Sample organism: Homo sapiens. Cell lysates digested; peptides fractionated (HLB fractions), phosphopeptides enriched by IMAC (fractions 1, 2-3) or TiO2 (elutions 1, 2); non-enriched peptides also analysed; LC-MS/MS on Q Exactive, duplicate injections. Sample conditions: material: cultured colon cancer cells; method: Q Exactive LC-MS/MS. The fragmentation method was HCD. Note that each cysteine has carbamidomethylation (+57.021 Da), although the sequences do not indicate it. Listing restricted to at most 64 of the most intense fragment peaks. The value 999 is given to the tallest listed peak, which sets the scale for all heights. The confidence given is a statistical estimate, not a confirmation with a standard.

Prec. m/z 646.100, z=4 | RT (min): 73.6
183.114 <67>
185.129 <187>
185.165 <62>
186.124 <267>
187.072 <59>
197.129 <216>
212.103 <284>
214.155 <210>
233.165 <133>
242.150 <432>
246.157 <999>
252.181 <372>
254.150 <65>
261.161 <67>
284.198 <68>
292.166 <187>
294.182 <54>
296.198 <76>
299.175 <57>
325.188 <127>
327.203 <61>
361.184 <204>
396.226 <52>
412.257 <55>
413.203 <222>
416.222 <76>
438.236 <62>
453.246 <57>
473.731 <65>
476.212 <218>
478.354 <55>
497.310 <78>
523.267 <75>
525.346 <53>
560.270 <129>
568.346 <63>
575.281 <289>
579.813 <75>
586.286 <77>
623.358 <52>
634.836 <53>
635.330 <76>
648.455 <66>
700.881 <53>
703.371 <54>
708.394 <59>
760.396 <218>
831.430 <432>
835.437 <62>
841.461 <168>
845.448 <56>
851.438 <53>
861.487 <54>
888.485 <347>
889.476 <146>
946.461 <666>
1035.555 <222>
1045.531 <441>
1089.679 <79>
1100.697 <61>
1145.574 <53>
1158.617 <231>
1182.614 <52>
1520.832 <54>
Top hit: AIYKPVTDFFLQLVDAGKVDDAR
Match confidence: secure, 99%
Mods: none | Theoretical neutral mass: 2580.3588 Da | Explained intensity: 71% | Cleavages seen: 14 of 22 | Source protein: Leucine-rich PPR motif-containing protein, mitochondrial (LRPPRC, P42704) | Location: 1249-1271 | Protein's organism: Homo sapiens | Neutral mass: 2580.371 Da
Matched peaks: 185.129 b2 | 186.124 internal-GK | 187.072 internal-DA | 197.129 internal-PV | 214.155 internal-LQ-CO | 233.165 internal-FL-CO | 242.150 internal-LQ | 246.157 y2 | 261.161 internal-FL | 292.166 internal-YK | 361.184 y3 | 413.203 internal-PVTD | 416.222 y8^2 | 473.731 y9^2 | 476.212 y4 | 523.267 y10^2 | 560.270 internal-PVTDF | 575.281 y5 | 579.813 y11^2 | 634.836 y12-H2O^2 | 635.330 y12-NH3^2 | 703.371 y6 | 760.396 y7 | 831.430 y8 | 888.485 b8 | 946.461 y9 | 1035.555 b9 | 1045.531 y10 | 1158.617 y11 | 1182.614 b10